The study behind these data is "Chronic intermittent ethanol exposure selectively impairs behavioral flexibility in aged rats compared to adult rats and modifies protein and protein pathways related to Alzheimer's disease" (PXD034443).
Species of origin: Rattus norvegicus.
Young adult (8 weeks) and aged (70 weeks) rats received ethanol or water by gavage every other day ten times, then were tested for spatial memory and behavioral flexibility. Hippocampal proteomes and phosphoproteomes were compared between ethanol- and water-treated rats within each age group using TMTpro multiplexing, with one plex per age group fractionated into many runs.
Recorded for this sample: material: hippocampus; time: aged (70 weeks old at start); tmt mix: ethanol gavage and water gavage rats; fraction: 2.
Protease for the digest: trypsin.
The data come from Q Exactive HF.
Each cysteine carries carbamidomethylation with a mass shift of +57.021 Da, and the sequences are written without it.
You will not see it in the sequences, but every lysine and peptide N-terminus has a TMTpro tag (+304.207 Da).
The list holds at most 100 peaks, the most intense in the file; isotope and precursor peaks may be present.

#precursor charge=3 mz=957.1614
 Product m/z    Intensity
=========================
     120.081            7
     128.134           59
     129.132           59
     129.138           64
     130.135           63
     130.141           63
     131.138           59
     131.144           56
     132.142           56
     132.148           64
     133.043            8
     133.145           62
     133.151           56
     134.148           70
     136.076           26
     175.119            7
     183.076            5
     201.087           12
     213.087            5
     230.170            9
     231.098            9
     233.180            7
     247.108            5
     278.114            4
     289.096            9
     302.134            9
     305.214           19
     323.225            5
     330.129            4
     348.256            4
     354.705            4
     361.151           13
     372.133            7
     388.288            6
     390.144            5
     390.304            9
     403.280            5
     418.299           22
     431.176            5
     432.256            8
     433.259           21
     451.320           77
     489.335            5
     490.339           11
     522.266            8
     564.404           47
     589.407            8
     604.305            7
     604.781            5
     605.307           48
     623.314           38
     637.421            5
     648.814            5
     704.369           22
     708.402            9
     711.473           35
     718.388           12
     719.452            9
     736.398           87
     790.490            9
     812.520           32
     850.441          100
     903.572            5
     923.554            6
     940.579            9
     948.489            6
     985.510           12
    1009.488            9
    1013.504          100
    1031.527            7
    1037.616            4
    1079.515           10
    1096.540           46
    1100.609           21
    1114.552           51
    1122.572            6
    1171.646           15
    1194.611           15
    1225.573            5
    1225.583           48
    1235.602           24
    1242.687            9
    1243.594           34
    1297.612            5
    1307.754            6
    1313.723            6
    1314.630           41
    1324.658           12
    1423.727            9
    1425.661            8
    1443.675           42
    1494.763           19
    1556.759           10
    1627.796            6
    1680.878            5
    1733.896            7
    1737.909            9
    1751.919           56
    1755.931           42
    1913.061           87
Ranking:
- GCTINYTEAEIAAACQTFLK: 99%
Molecular formula: C113[13C]14H203N27[15N]4O39S2; Theoretical neutral mass: 2868.4647 Da; Precursor error: -0.8 ppm; Intensity explained: 79%; Bond coverage: 18 of 19
Annotation: 1013.504 is b6, 850.441 is b5, 736.398 is b4, 451.320 is y1, 134.148 is reporter ion, 129.138 is reporter ion, 132.148 is reporter ion, 130.141 is reporter ion, 130.135 is reporter ion, 133.145 is reporter ion, 128.134 is reporter ion, 131.138 is reporter ion, 129.132 is reporter ion, 131.144 is reporter ion, 133.151 is reporter ion, 132.142 is reporter ion, 1114.552 is b7, 1225.583 is b8-H2O, 605.307 is b3-H2O, 564.404 is y2, 1096.540 is b7-H2O, 1755.931 is y13, 1443.675 is b10, 1314.630 is b9, 623.314 is b3, 711.473 is y3, 1243.594 is b8, 812.520 is y4, 136.076 is immonium Y, 1100.609 is y6, 305.214 is whole tag, 1171.646 is y7, 201.087 is int. EA, 718.388 is b4-H2O, 985.510 is a6, 1556.759 is b11, 231.098 is int. TE, 1242.687 is y8, 940.579 is y5, 289.096 is int. CQ, 708.402 is a4, 302.134 is int. TEA, 1737.909 is y13-H2O, 133.043 is immonium C(cam), 522.266 is b2, 1425.661 is b10-H2O, 372.133 is int. CQT-H2O, 120.081 is immonium F, 1313.723 is y9, 923.554 is y5-NH3, 1627.796 is b12, 431.176 is int. TEAE, 390.144 is int. CQT, 1297.612 is b9-NH3, 213.087 is int. TE-H2O, 183.076 is int. EA-H2O, 330.129 is int. EAE, 278.114 is int. NY